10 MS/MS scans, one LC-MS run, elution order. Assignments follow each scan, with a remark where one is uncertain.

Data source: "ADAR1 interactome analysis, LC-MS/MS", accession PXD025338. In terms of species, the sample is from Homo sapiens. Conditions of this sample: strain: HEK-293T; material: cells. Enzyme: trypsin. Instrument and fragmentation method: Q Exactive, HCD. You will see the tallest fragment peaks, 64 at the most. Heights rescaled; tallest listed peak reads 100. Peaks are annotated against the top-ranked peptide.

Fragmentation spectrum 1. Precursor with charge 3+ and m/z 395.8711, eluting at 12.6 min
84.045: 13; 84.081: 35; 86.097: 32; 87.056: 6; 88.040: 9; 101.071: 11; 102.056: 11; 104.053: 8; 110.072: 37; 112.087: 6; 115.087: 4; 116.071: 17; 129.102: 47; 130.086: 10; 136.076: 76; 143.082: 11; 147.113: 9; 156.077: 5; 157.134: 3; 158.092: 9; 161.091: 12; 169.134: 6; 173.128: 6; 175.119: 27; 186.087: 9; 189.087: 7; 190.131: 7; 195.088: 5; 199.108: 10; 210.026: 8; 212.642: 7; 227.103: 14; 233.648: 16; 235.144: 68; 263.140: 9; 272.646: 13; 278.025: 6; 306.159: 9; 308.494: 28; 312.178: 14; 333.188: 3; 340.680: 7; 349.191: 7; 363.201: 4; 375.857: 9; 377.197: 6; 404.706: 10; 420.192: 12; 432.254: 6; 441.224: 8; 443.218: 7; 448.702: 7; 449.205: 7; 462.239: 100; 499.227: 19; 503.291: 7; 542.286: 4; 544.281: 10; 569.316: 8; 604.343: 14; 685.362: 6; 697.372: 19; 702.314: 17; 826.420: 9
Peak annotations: 462.239 = y7²⁺ | 136.076 = immonium Y | 235.144 = a2 | 110.072 = immonium H | 84.081 = immonium K-NH3 | 308.494 = y7³⁺ | 175.119 = y1 | 697.372 = y5 | 227.103 = int. PE | 312.178 = y2 | 84.045 = immonium E-H2O | 102.056 = immonium E | 101.071 = immonium Q | 199.108 = int. PE-CO | 404.706 = y6-H2O²⁺ | 263.140 = b2 | 158.092 = y1-NH3 | 826.420 = y6 | 569.316 = y4 | 441.224 = y3 | 349.191 = y5²⁺ | 340.680 = y5-NH3²⁺ | 112.087 = immonium R-NH3
Likeliest peptide: YVPEQKEHR (99%)
Backbone bonds with an ion: 7 of 8
Protein: ATP-dependent DNA/RNA helicase DHX36 (DHX36, Q9H2U1)
Neutral mass: 1184.591 Da

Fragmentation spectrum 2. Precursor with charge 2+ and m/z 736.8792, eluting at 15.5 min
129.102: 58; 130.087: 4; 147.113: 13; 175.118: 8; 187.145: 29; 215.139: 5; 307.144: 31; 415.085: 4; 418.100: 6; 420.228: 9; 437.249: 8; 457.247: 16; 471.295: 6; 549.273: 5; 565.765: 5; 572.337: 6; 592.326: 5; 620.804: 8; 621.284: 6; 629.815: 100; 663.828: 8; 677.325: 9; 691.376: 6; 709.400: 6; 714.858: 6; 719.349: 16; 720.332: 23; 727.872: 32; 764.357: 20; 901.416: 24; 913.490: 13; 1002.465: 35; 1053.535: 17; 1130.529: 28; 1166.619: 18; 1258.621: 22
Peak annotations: 629.815 = y10²⁺ | 129.102 = y1-H2O | 1002.465 = y8 | 727.872 = prec-H2O²⁺ | 307.144 = y2 | 187.145 = a2 | 1130.529 = y9 | 901.416 = y7 | 1258.621 = y10 | 764.357 = y6 | 1166.619 = b10 | 1053.535 = b9 | 147.113 = y1 | 677.325 = y5 | 420.228 = y3 | 663.828 = b11²⁺ | 620.804 = y10-H2O²⁺ | 572.337 = b5 | 471.295 = b4 | 709.400 = b6 | 215.139 = b2 | 549.273 = y4 | 565.765 = y9²⁺ | 130.087 = y1-NH3
Likeliest peptide: TIKQTHSQELC[Carbamidomethyl]K (99%)
Backbone bonds with an ion: 10 of 11
Protein: Kinesin-like protein KIF11 (KIF11, P52732)
Neutral mass: 1471.744 Da

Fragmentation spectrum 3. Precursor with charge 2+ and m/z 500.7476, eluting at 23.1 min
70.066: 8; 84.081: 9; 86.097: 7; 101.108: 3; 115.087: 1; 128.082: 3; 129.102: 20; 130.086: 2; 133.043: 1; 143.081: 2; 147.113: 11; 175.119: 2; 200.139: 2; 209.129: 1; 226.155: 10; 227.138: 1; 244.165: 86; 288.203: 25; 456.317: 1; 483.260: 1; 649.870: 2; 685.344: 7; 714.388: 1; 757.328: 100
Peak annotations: 757.328 = b6 | 244.165 = y2 | 129.102 = y1-H2O | 147.113 = y1 | 226.155 = y2-H2O | 84.081 = immonium K-NH3 | 70.066 = immonium P | 86.097 = immonium L/I | 101.108 = immonium K | 130.086 = y1-NH3 | 133.043 = immonium C(cam) | 227.138 = y2-NH3
Likeliest peptide: [Gln->pyro-Glu]-QTLC[Carbamidomethyl]RDPK (90%)
Backbone bonds with an ion: 2 of 7
Protein: BTB/POZ domain-containing protein KCTD5 (KCTD5, Q9NXV2)
Neutral mass: 999.481 Da

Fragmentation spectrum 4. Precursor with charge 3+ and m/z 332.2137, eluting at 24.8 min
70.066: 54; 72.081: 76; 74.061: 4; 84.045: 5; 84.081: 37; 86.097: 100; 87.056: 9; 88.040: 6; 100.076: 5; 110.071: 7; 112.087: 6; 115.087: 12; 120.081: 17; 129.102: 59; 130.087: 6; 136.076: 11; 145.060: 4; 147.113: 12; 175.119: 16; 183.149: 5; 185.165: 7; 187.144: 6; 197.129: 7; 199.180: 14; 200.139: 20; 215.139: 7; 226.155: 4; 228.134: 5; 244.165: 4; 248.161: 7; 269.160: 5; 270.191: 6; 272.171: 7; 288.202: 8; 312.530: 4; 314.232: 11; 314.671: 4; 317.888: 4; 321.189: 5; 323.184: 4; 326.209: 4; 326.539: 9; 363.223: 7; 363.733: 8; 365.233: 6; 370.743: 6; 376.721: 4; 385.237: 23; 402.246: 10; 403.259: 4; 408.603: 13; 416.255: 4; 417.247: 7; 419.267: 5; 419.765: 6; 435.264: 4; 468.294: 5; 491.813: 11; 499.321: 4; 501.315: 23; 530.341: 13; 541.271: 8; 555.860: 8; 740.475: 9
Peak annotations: 86.097 = immonium L/I | 70.066 = immonium P | 175.119 = y1 | 402.246 = b7-NH3²⁺ | 326.539 = prec-NH3³⁺ | 272.171 = y2 | 363.223 = y6²⁺ | 270.191 = b2 | 419.765 = y7²⁺ | 112.087 = immonium R-NH3 | 326.209 = prec-H2O³⁺
Likeliest peptide: RLPSRLPR (40%)
Neutral mass: 993.619 Da

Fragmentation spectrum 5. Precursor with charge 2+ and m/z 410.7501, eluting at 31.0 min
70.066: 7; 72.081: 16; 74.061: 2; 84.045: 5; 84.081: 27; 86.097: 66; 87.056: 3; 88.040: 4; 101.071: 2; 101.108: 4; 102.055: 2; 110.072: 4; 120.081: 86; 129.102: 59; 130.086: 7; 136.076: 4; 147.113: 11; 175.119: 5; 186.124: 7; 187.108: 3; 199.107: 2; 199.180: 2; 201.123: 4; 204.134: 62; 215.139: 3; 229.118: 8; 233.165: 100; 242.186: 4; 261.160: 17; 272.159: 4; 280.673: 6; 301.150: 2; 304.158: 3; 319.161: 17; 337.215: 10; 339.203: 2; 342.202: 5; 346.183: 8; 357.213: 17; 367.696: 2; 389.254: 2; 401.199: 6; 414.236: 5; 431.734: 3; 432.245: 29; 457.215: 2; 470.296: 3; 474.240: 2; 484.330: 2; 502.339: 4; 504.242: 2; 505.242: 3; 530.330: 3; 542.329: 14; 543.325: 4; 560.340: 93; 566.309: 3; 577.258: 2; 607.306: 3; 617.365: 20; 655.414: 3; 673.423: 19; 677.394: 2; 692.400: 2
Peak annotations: 233.165 = a2 | 560.340 = y5 | 120.081 = immonium F | 86.097 = immonium L/I | 204.134 = y2 | 129.102 = y1-H2O | 432.245 = y4 | 84.081 = immonium K-NH3 | 617.365 = b5 | 673.423 = y6 | 319.161 = y3 | 357.213 = int. KID | 261.160 = b2 | 542.329 = y5-H2O | 147.113 = y1 | 337.215 = y6²⁺ | 229.118 = int. ID | 186.124 = y2-H2O | 130.086 = y1-NH3 | 280.673 = y5²⁺ | 414.236 = y4-H2O | 502.339 = b4 | 101.108 = immonium K | 242.186 = int. IK | 272.159 = y5-NH3²⁺ | 88.040 = immonium D | 201.123 = int. ID-CO | 187.108 = y2-NH3 | 655.414 = y6-H2O | 470.296 = int. IKID | 389.254 = b3 | 301.150 = y3-H2O | 484.330 = b4-H2O
Likeliest peptide: FIKIDGK (50%) or FLKIDGK (50%)
Neutral mass: 819.486 Da

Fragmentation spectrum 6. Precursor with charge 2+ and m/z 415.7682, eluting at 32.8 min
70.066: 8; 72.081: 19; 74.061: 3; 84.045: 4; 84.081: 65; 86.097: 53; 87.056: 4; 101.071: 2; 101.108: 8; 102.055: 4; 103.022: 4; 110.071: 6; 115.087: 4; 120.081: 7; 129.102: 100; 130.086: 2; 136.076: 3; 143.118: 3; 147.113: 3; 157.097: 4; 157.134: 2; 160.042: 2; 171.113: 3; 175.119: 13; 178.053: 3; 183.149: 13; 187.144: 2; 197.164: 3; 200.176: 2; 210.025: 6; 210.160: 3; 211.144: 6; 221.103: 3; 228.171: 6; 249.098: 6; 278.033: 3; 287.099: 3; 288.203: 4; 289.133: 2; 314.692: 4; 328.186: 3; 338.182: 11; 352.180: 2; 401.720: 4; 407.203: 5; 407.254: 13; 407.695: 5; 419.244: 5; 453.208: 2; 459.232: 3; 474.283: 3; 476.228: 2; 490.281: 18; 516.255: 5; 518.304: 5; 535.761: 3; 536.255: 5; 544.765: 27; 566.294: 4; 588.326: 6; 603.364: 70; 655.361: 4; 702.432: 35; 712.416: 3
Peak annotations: 603.364 = y5 | 84.081 = immonium K-NH3 | 86.097 = immonium L/I | 702.432 = y6 | 72.081 = immonium V | 490.281 = y4 | 175.119 = y1 | 407.254 = prec-NH3²⁺ | 101.108 = a1 | 228.171 = b2 | 211.144 = b2-NH3 | 419.244 = y3 | 210.160 = b2-H2O | 200.176 = a2 | 289.133 = y2-NH3
Likeliest peptide: KVLAIMR (99%)
Backbone bonds with an ion: 5 of 6
Protein: Zinc finger CCCH-type antiviral protein 1 (ZC3HAV1, Q7Z2W4)
Neutral mass: 829.522 Da

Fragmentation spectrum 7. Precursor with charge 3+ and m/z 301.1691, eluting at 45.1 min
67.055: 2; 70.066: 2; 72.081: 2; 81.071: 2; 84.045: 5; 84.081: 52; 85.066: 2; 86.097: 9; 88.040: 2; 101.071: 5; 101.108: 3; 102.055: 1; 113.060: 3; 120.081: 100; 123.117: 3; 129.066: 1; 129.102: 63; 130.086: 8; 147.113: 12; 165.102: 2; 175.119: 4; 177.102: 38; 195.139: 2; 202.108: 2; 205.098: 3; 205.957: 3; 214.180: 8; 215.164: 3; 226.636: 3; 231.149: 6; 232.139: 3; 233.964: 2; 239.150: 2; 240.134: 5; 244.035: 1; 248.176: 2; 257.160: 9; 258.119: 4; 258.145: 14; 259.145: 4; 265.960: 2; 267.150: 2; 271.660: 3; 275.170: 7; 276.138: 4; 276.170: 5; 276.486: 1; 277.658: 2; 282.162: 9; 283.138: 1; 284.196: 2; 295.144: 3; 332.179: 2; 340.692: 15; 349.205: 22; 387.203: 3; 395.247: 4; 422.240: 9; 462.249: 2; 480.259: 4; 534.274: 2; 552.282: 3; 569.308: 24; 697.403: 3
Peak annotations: 120.081 = immonium F | 129.102 = y1-H2O | 84.081 = immonium K-NH3 | 177.102 = a2 | 569.308 = y4 | 349.205 = y5²⁺ | 340.692 = y5-NH3²⁺ | 258.145 = y2-NH3 | 147.113 = y1 | 422.240 = y3 | 257.160 = y2-H2O | 282.162 = y6³⁺ | 130.086 = y1-NH3 | 275.170 = y2 | 84.045 = immonium Q-NH3 | 276.170 = int. FK | 101.071 = immonium Q | 480.259 = b4 | 205.098 = b2 | 552.282 = y4-NH3 | 101.108 = immonium K | 697.403 = y5 | 295.144 = int. FF | 267.150 = int. FF-CO | 462.249 = b4-H2O | 248.176 = int. FK-CO
Likeliest peptide: GFKFFQK (99%)
Backbone bonds with an ion: 6 of 6
Protein: Polypyrimidine tract-binding protein 1 (PTBP1, P26599)
Neutral mass: 900.485 Da

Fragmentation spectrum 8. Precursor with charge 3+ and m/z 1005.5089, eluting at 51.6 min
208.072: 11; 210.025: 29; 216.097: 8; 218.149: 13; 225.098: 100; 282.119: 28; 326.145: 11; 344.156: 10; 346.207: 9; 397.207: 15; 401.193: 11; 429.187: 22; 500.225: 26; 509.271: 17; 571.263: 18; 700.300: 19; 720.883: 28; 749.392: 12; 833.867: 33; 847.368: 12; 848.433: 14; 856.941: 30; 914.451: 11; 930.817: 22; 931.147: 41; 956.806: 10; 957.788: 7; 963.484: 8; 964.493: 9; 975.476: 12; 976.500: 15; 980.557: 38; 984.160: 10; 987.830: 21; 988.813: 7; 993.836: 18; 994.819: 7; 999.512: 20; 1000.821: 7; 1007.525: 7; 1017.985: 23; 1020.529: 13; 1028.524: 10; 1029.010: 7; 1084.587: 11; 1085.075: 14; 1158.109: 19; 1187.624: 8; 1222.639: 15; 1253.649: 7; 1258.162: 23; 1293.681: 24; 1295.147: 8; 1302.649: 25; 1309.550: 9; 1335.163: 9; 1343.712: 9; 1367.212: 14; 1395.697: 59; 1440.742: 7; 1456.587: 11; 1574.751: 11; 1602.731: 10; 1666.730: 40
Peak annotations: 225.098 = b2 | 1395.697 = y25²⁺ | 931.147 = y25³⁺ isotope | 980.557 = y8 | 856.941 = y15²⁺ | 720.883 = y12²⁺ | 282.119 = b3 | 500.225 = b5 | 1302.649 = b12 | 1293.681 = y23²⁺ | 1017.985 = b19²⁺ | 1258.162 = y22²⁺ | 429.187 = b4 | 930.817 = y25³⁺ | 999.512 = prec-H2O³⁺ | 1158.109 = y20²⁺ | 700.300 = b7 | 571.263 = b6 | 509.271 = y4 | 976.500 = y26³⁺ | 1222.639 = y21²⁺ | 848.433 = y15-NH3²⁺ | 1367.212 = y24²⁺ | 1020.529 = y18²⁺ | 218.149 = y2 | 749.392 = y13²⁺ | 975.476 = b9 | 847.368 = b8 | 914.451 = y16²⁺ | 1574.751 = b15 | 401.193 = a4 | 1084.587 = y19²⁺ | 346.207 = y3 | 1343.712 = y11 | 1335.163 = b24²⁺ | 1187.624 = b11 | 216.097 = int. QS | 1440.742 = y12 | 1253.649 = b23²⁺
Likeliest peptide: SHGFAAEFKLVDQSGPPHEPKFVYQAK (99%)
Backbone bonds with an ion: 18 of 26
Protein: Double-stranded RNA-specific adenosine deaminase (ADAR, P55265)
Neutral mass: 3013.505 Da

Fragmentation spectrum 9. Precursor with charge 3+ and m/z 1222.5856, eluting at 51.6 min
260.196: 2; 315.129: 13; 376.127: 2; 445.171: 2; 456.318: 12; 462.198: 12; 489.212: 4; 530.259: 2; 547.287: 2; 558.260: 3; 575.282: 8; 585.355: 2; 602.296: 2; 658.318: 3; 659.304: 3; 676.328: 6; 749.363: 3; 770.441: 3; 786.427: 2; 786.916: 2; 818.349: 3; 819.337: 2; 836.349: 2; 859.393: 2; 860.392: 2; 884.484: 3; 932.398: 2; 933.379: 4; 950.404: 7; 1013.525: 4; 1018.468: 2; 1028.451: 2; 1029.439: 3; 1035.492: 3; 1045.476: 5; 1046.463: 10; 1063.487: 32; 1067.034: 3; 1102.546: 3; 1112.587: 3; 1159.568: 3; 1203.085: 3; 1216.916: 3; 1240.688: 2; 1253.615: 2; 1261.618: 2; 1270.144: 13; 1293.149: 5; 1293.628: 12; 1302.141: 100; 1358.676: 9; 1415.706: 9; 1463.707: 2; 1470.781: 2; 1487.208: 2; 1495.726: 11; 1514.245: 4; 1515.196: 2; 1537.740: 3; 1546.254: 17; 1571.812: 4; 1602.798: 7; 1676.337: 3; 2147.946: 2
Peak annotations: 1302.141 = y24²⁺ | 1063.487 = b9 | 1270.144 = y24-CH4SO²⁺ | 315.129 = b3 | 456.318 = y4 | 462.198 = b4 | 1293.628 = y24-NH3²⁺ | 1495.726 = y27²⁺ | 1046.463 = b9-NH3 | 1358.676 = y25²⁺ | 1415.706 = y26²⁺ | 575.282 = b5 | 950.404 = b8 | 676.328 = b6 | 1045.476 = b9-H2O | 933.379 = b8-NH3 | 489.212 = int. LTC[Carbamidomethyl]N | 1013.525 = y9 | 1571.812 = y14 | 1537.740 = y28-NH3²⁺ | 1216.916 = prec-NH3³⁺ | 884.484 = y8 | 770.441 = y7 | 1102.546 = y20²⁺ | 658.318 = b6-H2O | 1035.492 = a9 | 1203.085 = y22²⁺ | 659.304 = b6-NH3 | 1159.568 = y21²⁺ | 558.260 = b5-NH3 | 818.349 = b7-H2O | 1067.034 = y19²⁺ | 1112.587 = y10 | 547.287 = a5 | 1253.615 = y23²⁺ | 585.355 = y5 | 1487.208 = y27-NH3²⁺ | 1463.707 = y27-CH4SO²⁺ | 932.398 = b8-H2O | 1240.688 = y11 | 445.171 = b4-NH3 | 819.337 = b7-NH3 | 260.196 = y2 | 376.127 = int. TC[Carbamidomethyl]N | 1470.781 = y13
Likeliest peptide: NAEFLTC[Carbamidomethyl]NIPTSNASNNM[Oxidation]VTTEKVENGQEPVIK (99%)
Backbone bonds with an ion: 22 of 32
Protein: Double-stranded RNA-specific adenosine deaminase (ADAR, P55265)
Neutral mass: 3664.735 Da

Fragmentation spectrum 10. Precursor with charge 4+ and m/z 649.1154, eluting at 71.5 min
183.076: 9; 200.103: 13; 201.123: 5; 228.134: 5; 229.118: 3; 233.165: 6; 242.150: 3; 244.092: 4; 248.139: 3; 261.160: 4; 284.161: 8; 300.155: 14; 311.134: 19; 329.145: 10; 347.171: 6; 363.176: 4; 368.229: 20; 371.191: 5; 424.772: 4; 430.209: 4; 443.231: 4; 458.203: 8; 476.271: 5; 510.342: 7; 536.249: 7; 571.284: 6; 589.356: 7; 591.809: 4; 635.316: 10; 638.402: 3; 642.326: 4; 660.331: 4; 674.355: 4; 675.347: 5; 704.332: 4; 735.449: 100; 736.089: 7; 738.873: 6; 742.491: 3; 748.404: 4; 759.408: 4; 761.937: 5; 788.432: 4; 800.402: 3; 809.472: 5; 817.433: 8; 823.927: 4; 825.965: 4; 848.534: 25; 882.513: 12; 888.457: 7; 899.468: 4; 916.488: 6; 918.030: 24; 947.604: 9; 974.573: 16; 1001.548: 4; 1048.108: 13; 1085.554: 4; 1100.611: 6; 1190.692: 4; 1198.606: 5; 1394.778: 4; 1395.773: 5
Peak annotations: 735.449 = y6 | 848.534 = y7 | 918.030 = y16²⁺ | 368.229 = y6²⁺ | 311.134 = int. EAQ-H2O | 974.573 = y17²⁺ | 300.155 = b3 | 1048.108 = y18²⁺ | 200.103 = int. AQ | 882.513 = y15²⁺ | 329.145 = int. EAQ | 947.604 = y8 | 510.342 = y4 | 233.165 = int. FL-CO | 347.171 = int. AQF | 371.191 = b4 | 201.123 = int. EV-CO | 761.937 = y13²⁺ | 1395.773 = y12 isotope | 1394.778 = y12 | 261.160 = int. FL | 759.408 = b7 | 825.965 = y14²⁺ | 823.927 = b15²⁺ | 1190.692 = y10 | 244.092 = int. NE | 424.772 = y7²⁺ | 363.176 = int. PQH | 229.118 = int. EV | 242.150 = int. LQ | 638.402 = y5
Likeliest peptide: GIEAQFLALQKGFNEVIPQHLLK (99%)
Backbone bonds with an ion: 15 of 22
Protein: E3 ubiquitin-protein ligase SMURF2 (SMURF2, Q9HAU4)
Neutral mass: 2592.432 Da